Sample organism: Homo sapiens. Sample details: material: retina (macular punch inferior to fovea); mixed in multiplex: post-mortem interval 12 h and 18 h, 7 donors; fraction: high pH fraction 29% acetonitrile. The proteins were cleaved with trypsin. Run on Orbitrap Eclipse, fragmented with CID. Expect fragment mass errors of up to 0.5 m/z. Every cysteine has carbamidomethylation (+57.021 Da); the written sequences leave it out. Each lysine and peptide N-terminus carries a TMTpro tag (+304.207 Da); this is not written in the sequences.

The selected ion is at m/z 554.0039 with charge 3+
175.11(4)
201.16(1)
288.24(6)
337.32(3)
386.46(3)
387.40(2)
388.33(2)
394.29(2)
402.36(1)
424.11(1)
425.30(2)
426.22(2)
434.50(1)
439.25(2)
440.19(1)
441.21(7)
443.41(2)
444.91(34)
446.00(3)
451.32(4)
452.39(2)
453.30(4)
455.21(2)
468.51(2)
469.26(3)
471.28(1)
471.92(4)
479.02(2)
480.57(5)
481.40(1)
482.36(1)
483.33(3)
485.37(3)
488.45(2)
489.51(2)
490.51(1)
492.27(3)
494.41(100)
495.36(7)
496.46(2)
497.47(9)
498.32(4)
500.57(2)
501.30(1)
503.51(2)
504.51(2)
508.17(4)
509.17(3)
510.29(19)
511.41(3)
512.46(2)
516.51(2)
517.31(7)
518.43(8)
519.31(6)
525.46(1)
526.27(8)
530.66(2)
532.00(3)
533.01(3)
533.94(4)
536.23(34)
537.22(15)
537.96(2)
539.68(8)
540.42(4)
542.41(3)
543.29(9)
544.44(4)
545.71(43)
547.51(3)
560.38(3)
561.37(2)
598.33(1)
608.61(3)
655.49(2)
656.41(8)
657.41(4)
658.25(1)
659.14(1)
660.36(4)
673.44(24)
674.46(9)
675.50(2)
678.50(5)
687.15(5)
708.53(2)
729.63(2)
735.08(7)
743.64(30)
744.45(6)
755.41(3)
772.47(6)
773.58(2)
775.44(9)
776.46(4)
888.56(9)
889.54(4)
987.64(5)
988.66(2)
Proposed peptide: EIIDLVLDR[+0.9840]IR
Match confidence: strong
Modified residues: citrullination on R9 | Elemental formula: C68[13C]7H131N17[15N]2O22 | Calculated monoisotopic mass: 1658.9892 Da | Error: +0.4 ppm | Share of listed intensity explained: 46% | Bonds covered: 7 of 10 | Order not fixed by the main ion series: E1-I3, D8-R9
Annotation: y1+ (175.11); y2+ (288.24); y5++ (337.32); y7++ (443.41); b5++ (444.91); b6++ (494.41); y4-NH3+ (543.29); y4-NH3+ 13C (544.44); y4+ (560.38); y5-NH3+ (656.41); y5-NH3+ 13C (657.41); b3+ (660.36); y5+ (673.44); y5+ 13C (674.46); b10++ (743.64); y6+ (772.47); y6+ 13C (773.58); b4+ (775.44); b4+ 13C (776.46); b5+ (888.56); b5+ 13C (889.54); b6+ (987.64); b6+ 13C (988.66)